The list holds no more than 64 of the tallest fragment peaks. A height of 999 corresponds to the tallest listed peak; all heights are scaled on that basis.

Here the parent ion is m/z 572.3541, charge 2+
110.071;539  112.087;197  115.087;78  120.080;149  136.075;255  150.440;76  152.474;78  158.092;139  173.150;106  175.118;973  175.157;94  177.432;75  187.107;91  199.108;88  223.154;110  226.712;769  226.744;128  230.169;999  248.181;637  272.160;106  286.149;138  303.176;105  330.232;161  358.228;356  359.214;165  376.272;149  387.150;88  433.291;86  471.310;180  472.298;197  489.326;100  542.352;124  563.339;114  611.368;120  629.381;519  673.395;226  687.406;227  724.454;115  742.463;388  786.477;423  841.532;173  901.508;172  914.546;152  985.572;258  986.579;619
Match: (+229.16)-QIASLVQR
Probability correct: 99%
Modified residues: a TMT 6/10/11-plex tag on the N-terminus; Monoisotopic mass: 1142.6974 Da; Backbone bonds with an ion: 7 of 7; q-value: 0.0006; Order not fixed by the main ion series: none
Interpreted peaks: 230.169 = whole tag | 175.118 = y1 | 629.381 = b4 | 786.477 = y7 | 742.463 = b5 | 358.228 = b1 | 673.395 = y6 | 112.087 = imm(R-17) | 471.310 = b2 | 841.532 = b6 | 330.232 = a1 | 158.092 = y1-17 | 286.149 = y2-17 | 542.352 = b3 | 611.368 = b4-18 | 724.454 = b5-18 | 272.160 = IAS internal | 303.176 = y2

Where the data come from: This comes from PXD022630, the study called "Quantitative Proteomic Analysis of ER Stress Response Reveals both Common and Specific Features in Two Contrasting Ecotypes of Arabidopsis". Taxonomy: Arabidopsis thaliana. Conditions of this sample: material: whole seedlings. Protease: trypsin. Acquisition details: instrument Q Exactive, fragmentation HCD.